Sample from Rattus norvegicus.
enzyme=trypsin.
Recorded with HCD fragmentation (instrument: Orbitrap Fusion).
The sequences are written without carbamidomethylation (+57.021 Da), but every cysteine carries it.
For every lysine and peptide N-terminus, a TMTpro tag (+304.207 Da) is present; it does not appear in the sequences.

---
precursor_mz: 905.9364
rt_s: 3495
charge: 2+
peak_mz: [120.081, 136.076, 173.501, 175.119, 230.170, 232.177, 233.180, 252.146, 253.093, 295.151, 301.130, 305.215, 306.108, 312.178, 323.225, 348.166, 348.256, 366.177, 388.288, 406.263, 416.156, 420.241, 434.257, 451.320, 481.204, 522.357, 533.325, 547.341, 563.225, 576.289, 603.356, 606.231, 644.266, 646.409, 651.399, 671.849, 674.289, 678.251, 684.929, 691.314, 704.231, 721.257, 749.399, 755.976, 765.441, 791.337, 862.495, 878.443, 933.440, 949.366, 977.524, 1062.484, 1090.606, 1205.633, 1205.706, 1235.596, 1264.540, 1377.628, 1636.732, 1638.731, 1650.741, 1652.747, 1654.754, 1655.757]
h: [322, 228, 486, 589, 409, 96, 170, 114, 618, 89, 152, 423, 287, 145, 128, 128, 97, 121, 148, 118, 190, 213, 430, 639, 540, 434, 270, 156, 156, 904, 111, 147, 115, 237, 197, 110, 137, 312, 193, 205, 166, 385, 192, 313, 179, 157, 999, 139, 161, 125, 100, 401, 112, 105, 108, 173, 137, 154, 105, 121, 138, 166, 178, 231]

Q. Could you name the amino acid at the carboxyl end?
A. Arginine (R).

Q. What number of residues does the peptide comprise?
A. Residues: 12.

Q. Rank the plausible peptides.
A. ELSDEIEDYTHR
Estimated confidence: fairly high

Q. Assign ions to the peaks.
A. 175.119 [y(1)] | 312.178 [y(2)] | 576.289 [y(4)] | 691.314 [y(5)] | 933.440 [y(7)] | 1062.484 [y(8)] | 1264.540 [y(10)] | 1377.628 [y(11)] | 434.257 [b(1)] | 547.341 [b(2)] | 749.399 [b(4)] | 878.443 [b(5)] | 1235.596 [b(8)] | 295.151 [y(2)-NH3] | 674.289 [y(5)-NH3] | 406.263 [a(1)] | 136.076 [Y immonium] | 305.215 [cleaved tag]

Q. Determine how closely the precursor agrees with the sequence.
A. Compared with the calculated m/z (905.9426), the error amounts to -6.8 ppm.

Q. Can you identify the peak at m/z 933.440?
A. m/z 933.440, ion y(7), the last 7 residues (IEDYTHR), charge 1+.

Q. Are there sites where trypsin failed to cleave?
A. Zero missed sites.

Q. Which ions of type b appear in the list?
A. b1, b2, b4, b5 and b8.